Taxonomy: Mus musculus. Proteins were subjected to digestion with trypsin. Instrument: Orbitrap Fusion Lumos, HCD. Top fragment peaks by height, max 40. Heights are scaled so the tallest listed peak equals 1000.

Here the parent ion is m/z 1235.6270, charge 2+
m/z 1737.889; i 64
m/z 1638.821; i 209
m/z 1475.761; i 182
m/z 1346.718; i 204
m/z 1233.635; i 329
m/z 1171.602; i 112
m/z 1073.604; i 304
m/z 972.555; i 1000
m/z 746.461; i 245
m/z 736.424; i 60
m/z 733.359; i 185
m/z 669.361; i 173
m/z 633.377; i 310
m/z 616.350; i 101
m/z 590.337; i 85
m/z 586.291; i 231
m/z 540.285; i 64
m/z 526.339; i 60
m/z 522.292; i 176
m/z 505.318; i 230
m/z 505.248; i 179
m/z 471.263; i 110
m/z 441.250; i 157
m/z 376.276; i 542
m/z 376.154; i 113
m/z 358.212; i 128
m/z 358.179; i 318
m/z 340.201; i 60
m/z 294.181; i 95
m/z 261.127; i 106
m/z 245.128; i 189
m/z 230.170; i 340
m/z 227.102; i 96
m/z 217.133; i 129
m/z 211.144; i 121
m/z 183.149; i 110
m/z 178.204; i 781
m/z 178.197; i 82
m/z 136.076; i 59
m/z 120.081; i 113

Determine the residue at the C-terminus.
Lysine (K).

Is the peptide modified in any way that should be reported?
Yes (oxidation on M4, carbamidomethylation on C11 and a TMT 6/10/11-plex tag on K18).

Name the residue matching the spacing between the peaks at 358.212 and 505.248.
Observed 147.036, residue mass 147.035, matched to methionine (M) with oxidation.

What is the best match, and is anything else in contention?
FPLM[Oxidation]LDVYELC[Carbamidomethyl]TPELQEK[TMT6plex]
Confidence: 99%

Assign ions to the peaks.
{"immonium F": 120.081, "immonium Y": 136.076, "internal-PL-CO": 183.149, "internal-PL": 211.144, "a2": 217.133, "internal-PE": 227.102, "cleaved tag": 230.170, "b2": 245.128, "internal-LM[Oxidation]": 261.127, "b3-H2O": 340.201, "internal-PLM[Oxidation]": 358.179, "b3": 358.212, "internal-M[Oxidation]LD": 376.154, "y1": 376.276, "b4-CH4SO": 441.250, "internal-PLM[Oxidation]L": 471.263, "b4": 505.248, "y2": 505.318, "internal-PLM[Oxidation]LD": 586.291, "y3-NH3": 616.350, "y3": 633.377, "b6-CH4SO": 669.361, "b6": 733.359, "y4": 746.461, "y6": 972.555, "y7": 1073.604, "y8": 1233.635, "y9": 1346.718, "y10": 1475.761, "y11": 1638.821, "y12": 1737.889}

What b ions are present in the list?
b2, b3, b4 and b6.

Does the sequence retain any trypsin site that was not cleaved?
Missed sites: 0.

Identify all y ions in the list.
y1, y2, y3, y4, y6, y7, y8, y9, y10, y11 and y12.

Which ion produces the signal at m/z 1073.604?
The peak at m/z 1073.604 comes from y7, that is, the last 7 residues (TPELQEK), charge 1+.